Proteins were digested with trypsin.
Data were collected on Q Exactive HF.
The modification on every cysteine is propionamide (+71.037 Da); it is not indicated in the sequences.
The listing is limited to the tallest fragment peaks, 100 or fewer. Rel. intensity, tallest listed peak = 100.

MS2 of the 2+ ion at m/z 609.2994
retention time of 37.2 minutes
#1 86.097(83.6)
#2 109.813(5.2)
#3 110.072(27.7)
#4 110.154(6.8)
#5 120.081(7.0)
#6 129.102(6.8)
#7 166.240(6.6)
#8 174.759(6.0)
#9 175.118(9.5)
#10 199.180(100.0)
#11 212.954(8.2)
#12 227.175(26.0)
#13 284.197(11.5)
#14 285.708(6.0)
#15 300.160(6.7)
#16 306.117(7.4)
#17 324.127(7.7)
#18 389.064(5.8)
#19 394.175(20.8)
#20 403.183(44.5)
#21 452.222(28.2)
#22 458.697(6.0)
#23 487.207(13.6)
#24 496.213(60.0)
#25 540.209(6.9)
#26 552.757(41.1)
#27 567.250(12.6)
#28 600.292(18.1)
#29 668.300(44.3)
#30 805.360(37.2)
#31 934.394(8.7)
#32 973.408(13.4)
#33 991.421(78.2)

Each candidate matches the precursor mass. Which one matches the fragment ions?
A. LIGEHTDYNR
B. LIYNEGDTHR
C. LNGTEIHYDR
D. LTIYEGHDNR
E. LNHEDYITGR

Option A.

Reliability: 99%
Peak identities: 199.180 a(2) | 86.097 Imm-L/I | 991.421 y(8) | 496.213 y(8)^2+ | 403.183 y(6)^2+ | 668.300 y(5) | 552.757 y(9)^2+ | 805.360 y(6) | 452.222 y(3) | 110.072 Imm-H | 227.175 b(2) | 394.175 y(6)-H2O^2+ | 600.292 parent-H2O^2+ | 487.207 y(8)-H2O^2+ | 973.408 y(8)-H2O | 567.250 y(4) | 284.197 b(3) | 175.118 y(1) | 934.394 y(7) | 324.127 internal GEH | 306.117 internal GEH-H2O | 458.697 y(7)-H2O^2+